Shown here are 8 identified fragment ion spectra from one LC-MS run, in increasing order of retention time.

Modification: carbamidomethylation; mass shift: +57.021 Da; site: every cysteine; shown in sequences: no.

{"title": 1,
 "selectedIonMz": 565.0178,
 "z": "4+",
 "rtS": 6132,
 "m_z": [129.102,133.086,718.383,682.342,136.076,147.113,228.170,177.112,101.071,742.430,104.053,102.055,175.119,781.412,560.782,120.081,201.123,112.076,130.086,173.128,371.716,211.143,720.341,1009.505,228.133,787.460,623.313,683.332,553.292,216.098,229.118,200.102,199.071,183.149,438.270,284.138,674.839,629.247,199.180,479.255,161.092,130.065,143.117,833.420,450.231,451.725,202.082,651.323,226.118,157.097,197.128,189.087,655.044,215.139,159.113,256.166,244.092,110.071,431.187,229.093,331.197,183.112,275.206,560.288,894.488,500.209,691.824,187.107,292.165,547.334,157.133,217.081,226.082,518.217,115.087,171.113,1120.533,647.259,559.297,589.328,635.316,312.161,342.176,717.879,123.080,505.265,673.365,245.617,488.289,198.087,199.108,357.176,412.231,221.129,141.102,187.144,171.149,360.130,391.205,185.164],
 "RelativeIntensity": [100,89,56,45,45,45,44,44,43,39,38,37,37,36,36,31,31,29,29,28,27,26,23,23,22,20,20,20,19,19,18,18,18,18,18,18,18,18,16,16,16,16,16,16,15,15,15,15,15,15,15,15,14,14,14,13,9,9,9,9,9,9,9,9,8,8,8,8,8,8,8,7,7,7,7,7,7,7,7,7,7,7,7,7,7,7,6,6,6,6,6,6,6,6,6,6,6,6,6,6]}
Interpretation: TSQNSELNNMQDLVEDYKK at M+1
Posterior probability: 0.90
Interpreted peaks:
- 129.102: y1-H2O
- 682.342: y5
- 136.076: immonium Y
- 147.113: y1
- 101.071: immonium Q
- 104.053: immonium M
- 102.055: immonium E
- 781.412: y6
- 560.782: y9-NH3^2+
- 130.086: y1-NH3
- 1009.505: y8
- 683.332: y11-NH3^2+
- 553.292: y4
- 438.270: y3
- 629.247: b6-H2O
- 161.092: a2
- 189.087: b2
- 431.187: b4
- 275.206: y2
- 560.288: y9-H2O^2+
- 894.488: y7
- 500.209: b5-H2O
- 691.824: y11^2+
- 518.217: b5
- 1120.533: y9-NH3
- 647.259: b6
- 342.176: int(LNN)
- 505.265: y8^2+
- 357.176: int(ELN)
- 360.130: int(NNM)
- 391.205: y6^2+

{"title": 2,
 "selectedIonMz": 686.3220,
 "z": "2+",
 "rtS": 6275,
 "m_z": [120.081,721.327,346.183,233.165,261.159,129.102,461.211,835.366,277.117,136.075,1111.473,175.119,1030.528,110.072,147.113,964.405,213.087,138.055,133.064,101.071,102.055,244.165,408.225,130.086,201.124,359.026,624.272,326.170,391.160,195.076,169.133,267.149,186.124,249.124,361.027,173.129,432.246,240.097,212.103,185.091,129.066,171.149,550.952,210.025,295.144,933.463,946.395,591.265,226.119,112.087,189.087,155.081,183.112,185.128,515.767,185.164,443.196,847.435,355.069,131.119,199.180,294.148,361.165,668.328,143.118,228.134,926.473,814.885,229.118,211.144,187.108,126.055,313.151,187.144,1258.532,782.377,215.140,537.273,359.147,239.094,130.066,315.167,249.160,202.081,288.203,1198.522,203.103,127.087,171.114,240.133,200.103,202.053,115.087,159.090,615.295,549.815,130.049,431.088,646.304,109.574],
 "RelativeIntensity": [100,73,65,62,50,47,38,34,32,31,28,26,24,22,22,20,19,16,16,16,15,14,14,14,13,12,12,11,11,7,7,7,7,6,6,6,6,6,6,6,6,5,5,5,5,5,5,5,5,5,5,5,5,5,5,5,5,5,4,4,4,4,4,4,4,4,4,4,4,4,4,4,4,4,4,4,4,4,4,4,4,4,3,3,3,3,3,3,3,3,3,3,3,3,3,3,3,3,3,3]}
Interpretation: LFFENPYN[+0.9840]GGGR
Posterior probability: 0.99
Interpreted peaks:
- 120.081: immonium F
- 721.327: y7
- 346.183: y4
- 233.165: a2
- 261.159: b2
- 461.211: y5
- 835.366: y8
- 277.117: int(FE)
- 136.075: immonium Y
- 1111.473: y10
- 175.119: y1
- 964.405: y9
- 102.055: immonium E
- 408.225: b3
- 624.272: y6
- 391.160: int(FEN)
- 267.149: int(FF-CO)
- 249.124: int(FE-CO)
- 212.103: int(NP)
- 295.144: int(FF)
- 946.395: y9-H2O
- 112.087: immonium R-NH3
- 361.165: y7^2+
- 1258.532: y11
- 537.273: b4

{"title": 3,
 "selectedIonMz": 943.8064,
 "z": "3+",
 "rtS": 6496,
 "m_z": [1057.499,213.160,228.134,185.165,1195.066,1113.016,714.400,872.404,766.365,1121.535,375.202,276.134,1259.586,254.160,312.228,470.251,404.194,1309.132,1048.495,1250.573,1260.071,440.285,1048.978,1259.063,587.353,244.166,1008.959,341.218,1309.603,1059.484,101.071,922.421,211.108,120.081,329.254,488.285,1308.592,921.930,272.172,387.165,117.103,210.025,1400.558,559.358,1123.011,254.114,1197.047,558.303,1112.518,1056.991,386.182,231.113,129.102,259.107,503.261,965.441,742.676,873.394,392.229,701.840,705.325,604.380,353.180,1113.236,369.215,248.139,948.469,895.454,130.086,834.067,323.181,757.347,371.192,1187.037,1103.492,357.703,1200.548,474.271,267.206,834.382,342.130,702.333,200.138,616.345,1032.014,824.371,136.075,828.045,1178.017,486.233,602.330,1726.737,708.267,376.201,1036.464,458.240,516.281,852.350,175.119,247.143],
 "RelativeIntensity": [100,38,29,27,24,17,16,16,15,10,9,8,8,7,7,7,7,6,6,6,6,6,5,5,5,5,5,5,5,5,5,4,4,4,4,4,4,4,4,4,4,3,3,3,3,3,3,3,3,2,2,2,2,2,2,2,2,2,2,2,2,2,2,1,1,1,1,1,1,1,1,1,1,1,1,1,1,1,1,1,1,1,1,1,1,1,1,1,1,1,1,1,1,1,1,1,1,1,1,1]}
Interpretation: VIVQFQPSSVPDEWGTTQDGQTRPR at M+1
Posterior probability: 0.90
Interpreted peaks:
- 1057.499: y19^2+
- 213.160: b2
- 228.134: int(VQ)
- 185.165: a2
- 1195.066: y21^2+
- 1113.016: y20-NH3^2+
- 714.400: y6
- 872.404: y15^2+
- 766.365: y13^2+
- 1121.535: y20^2+
- 375.202: int(VQF)
- 276.134: int(QF)
- 254.160: y2-H2O
- 312.228: b3
- 404.194: int(QFQ)
- 1048.495: y19-H2O^2+
- 1250.573: y22-NH3^2+
- 440.285: b4
- 1048.978: y19-NH3^2+
- 587.353: b5
- 1008.959: y18^2+
- 341.218: int(IVQ)
- 101.071: immonium Q
- 120.081: immonium F
- 488.285: int(IVQF)
- 921.930: y16^2+
- 272.172: y2
- 559.358: a5
- 1112.518: y20-H2O^2+
- 503.261: int(VQFQ)
- 965.441: y17^2+
- 701.840: y12^2+
- 248.139: int(QF-CO)
- 371.192: int(PSSV)
- 357.703: y6^2+
- 342.130: int(PDE)
- 200.138: int(VQ-CO)
- 175.119: y1

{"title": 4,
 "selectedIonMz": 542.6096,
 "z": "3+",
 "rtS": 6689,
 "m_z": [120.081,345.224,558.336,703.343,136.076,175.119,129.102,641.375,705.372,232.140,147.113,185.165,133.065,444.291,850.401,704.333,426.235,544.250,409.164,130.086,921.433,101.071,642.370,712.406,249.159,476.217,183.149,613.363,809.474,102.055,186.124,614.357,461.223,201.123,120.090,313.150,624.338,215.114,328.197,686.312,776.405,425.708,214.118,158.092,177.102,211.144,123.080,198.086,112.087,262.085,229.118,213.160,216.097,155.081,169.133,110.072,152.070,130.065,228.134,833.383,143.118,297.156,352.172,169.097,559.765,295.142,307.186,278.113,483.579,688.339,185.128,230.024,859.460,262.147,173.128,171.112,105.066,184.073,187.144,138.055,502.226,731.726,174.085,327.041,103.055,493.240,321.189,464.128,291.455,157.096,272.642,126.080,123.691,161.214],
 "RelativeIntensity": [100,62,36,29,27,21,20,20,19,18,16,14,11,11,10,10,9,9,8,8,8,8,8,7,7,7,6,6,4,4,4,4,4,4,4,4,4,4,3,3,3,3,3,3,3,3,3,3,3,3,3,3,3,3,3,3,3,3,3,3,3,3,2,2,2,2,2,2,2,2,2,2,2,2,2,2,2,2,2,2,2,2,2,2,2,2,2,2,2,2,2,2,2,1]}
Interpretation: LPSQYNFAM[+15.9949]NVLGR
Posterior probability: 0.99
Interpreted peaks:
- 120.081: immonium F
- 345.224: y3
- 558.336: y5
- 703.343: b6
- 136.076: immonium Y
- 175.119: y1
- 641.375: y6-CH4SO
- 705.372: y6
- 232.140: y2
- 185.165: int(VL-CO)
- 444.291: y4
- 850.401: b7
- 426.235: b4
- 921.433: b8
- 101.071: immonium Q
- 712.406: y7-CH4SO
- 476.217: int(PSQY)
- 183.149: a2
- 186.124: int(NV-CO)
- 313.150: int(PSQ)
- 215.114: y2-NH3
- 328.197: y3-NH3
- 686.312: b6-NH3
- 776.405: y7
- 214.118: int(NV)
- 158.092: y1-NH3
- 211.144: b2
- 198.086: int(SQ-H2O)
- 112.087: immonium R-NH3
- 262.085: int(M[+15.9949]N)
- 213.160: int(VL)
- 216.097: int(SQ)
- 833.383: b7-NH3
- 143.118: int(LG-CO)
- 295.142: int(PSQ-H2O)
- 278.113: int(YN)
- 688.339: y6-NH3
- 171.112: int(LG)

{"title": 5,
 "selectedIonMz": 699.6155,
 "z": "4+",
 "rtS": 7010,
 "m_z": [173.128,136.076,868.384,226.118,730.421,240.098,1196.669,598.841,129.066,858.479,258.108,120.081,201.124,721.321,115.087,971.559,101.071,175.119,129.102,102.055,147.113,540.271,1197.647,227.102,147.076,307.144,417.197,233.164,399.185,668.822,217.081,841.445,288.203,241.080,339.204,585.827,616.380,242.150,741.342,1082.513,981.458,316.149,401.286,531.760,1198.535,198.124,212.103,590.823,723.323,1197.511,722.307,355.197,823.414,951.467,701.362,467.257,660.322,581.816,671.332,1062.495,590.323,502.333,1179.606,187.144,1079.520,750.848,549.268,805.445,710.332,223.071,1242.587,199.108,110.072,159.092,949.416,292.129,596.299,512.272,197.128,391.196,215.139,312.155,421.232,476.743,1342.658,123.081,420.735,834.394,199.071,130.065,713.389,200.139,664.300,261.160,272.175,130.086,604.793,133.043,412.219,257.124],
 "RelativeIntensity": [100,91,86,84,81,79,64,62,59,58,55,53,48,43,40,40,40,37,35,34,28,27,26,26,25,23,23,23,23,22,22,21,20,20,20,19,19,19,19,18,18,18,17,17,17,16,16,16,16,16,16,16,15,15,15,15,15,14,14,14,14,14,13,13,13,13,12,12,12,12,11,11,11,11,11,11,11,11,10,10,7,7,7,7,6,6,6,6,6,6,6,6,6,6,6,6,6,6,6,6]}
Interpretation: EQPEKEPELQQYVPQLQNNTILR at M+1
Posterior probability: 0.90
Interpreted peaks:
- 136.076: immonium Y
- 730.421: y6
- 240.098: b2-H2O
- 1196.669: y10
- 598.841: y10^2+
- 858.479: y7
- 258.108: b2
- 971.559: y8
- 101.071: immonium Q
- 175.119: y1
- 102.055: a1
- 668.822: b11^2+
- 841.445: y7-NH3
- 288.203: y2
- 241.080: b2-NH3
- 339.204: int(PQL)
- 616.380: y5
- 741.342: b6
- 401.286: y3
- 531.760: b9-H2O^2+
- 590.823: y10-NH3^2+ 13C
- 723.323: b6-H2O
- 355.197: int(PEK)
- 590.323: y10-NH3^2+
- 502.333: y4
- 710.332: int(PEKEPE)
- 391.196: int(QYV)
- 421.232: y7-NH3^2+
- 420.735: y7-H2O^2+
- 713.389: y6-NH3
- 604.793: b10^2+

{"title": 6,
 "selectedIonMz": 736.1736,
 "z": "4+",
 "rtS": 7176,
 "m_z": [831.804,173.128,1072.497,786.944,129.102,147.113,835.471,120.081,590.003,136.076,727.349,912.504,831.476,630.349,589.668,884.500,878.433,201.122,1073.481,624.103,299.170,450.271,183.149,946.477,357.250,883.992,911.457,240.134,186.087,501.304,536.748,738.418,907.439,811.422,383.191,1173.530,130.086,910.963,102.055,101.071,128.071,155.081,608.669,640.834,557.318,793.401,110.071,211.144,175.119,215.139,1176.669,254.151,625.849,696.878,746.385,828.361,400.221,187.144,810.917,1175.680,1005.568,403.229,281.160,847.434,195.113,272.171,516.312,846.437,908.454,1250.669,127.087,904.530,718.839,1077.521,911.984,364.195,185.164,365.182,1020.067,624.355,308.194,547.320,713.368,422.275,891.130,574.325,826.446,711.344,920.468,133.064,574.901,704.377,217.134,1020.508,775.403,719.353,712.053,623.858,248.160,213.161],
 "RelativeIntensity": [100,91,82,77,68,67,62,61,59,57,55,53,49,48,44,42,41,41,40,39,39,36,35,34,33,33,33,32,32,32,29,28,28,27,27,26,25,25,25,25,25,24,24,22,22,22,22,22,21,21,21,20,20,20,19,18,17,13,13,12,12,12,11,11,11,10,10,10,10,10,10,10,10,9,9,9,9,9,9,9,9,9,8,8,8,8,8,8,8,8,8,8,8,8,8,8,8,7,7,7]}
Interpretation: [-17.0265]-QKPLPPLFTLGPPPPKPNRPPNVDLTK
Posterior probability: 0.99
Interpreted peaks:
- 831.804: y23^3+ 13C
- 786.944: y14^2+
- 129.102: y1-H2O
- 147.113: y1
- 835.471: y15^2+
- 120.081: immonium F
- 590.003: y16^3+ 13C
- 912.504: y17^2+
- 831.476: y23^3+
- 589.668: y16^3+
- 884.500: y16^2+ 13C
- 450.271: b4
- 883.992: y16^2+
- 240.134: b2
- 738.418: y13^2+
- 130.086: y1-NH3
- 101.071: immonium Q
- 608.669: y17^3+
- 557.318: y15^3+
- 625.849: y11^2+
- 1175.680: b11
- 1005.568: b9
- 1250.669: y11
- 904.530: b8
- 308.194: int(PLP)
- 547.320: b5
- 422.275: a4
- 248.160: y2

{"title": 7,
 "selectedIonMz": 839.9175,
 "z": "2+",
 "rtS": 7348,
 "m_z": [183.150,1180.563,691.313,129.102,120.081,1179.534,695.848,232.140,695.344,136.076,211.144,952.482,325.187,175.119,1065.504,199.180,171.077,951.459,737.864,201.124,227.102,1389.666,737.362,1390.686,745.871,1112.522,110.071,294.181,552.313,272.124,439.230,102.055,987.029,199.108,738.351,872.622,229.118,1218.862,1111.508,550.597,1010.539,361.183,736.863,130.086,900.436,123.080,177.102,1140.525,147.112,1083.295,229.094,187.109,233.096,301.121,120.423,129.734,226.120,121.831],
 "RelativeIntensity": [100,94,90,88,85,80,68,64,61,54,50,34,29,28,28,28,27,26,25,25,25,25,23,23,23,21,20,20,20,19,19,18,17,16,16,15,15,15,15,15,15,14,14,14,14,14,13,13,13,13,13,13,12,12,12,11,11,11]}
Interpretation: TSTPINNIFGCIEGR
Posterior probability: 0.99
Interpreted peaks:
- 691.313: y6
- 120.081: immonium F
- 1179.534: y10
- 695.848: y12^2+ 13C
- 232.140: y2
- 695.344: y12^2+
- 325.187: int(PIN)
- 175.119: y1
- 1065.504: y9
- 171.077: b2-H2O
- 951.459: y8
- 737.864: y13-NH3^2+ 13C
- 1389.666: y12
- 737.362: y13-NH3^2+
- 745.871: y13^2+
- 552.313: int(PINNI)
- 272.124: b3-H2O
- 439.230: int(PINN)
- 102.055: immonium E
- 361.183: y3
- 736.863: y13-H2O^2+

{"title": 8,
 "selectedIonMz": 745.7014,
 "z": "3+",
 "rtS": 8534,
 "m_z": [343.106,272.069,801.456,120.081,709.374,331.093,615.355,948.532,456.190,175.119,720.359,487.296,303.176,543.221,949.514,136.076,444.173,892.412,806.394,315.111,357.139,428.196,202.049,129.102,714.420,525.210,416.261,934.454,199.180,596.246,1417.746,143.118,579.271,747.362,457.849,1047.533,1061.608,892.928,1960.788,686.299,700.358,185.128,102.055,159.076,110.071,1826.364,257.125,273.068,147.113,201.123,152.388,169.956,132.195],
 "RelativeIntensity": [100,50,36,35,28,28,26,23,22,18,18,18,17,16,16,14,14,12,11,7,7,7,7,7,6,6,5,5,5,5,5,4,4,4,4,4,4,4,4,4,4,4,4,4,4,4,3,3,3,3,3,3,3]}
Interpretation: CQALSAADPGSDLFSVQALQR at M+1
Posterior probability: 0.90
Interpreted peaks:
- 343.106: b3-NH3
- 272.069: b2-NH3
- 801.456: y7
- 120.081: immonium F
- 709.374: y13^2+
- 615.355: y5
- 948.532: y8
- 456.190: b4-NH3
- 175.119: y1
- 487.296: y4
- 303.176: y2
- 543.221: b5-NH3
- 357.139: int(DPGS)
- 714.420: y6
- 416.261: y3
- 1417.746: y13
- 1061.608: y9
- 185.128: int(AL)
- 159.076: int(SA)
- 201.123: int(LS)

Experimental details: Derived from Homo sapiens. The sample: strain: primary erythroid progenitor (CFU-E) cells; material: whole cell lysate; clinical group: healthy donor; treatment: unstimulated, growth factor deprived; method: label-free LC-MS/MS, Q Exactive. Enzymatic digestion was performed using trypsin. The data were collected using HCD fragmentation.